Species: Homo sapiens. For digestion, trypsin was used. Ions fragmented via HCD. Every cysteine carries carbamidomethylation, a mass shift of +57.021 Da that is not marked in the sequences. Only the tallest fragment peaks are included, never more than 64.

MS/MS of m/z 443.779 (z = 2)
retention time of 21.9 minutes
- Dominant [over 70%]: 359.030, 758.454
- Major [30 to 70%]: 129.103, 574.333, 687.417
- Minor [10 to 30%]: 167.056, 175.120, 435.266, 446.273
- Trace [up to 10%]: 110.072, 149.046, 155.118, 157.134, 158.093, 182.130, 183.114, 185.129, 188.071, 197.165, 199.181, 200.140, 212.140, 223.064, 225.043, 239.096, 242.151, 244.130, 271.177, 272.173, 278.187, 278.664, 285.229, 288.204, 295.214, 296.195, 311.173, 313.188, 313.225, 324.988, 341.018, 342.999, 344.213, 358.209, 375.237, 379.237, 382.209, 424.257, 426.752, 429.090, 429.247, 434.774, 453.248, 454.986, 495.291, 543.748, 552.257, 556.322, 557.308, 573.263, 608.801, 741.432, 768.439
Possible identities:
- KAIQASIR (confidence 99%)
PTMs: none
Formula: C38H71N13O11
Backbone bonds with an ion: 7 of 7
From protein: RalBP1-associated Eps domain-containing protein 1 (REPS1, Q96D71)
Organism: Homo sapiens
Order taken from the database: none
Interpreted peaks:
157.13	internal AI-CO
158.09	y1-NH3
175.12	y1
182.13	b2-H2O
183.11	b2-NH3
185.13	internal AI
200.14	b2
212.14	b4-H2O++
242.15	internal IQ
271.18	y2-NH3
278.66	y5-H2O++
285.23	a3
288.20	y2
295.21	b3-H2O
296.20	b3-NH3
313.19	internal AIQ
313.23	b3
344.21	y6++
358.21	y3-NH3
375.24	y3
424.26	b4-NH3
429.25	y4-NH3
434.77	prec-H2O++
435.27	prec-NH3++
446.27	y4
495.29	b5-NH3
556.32	y5-H2O
557.31	y5-NH3
574.33	y5
687.42	y6
741.43	y7-NH3
758.45	y7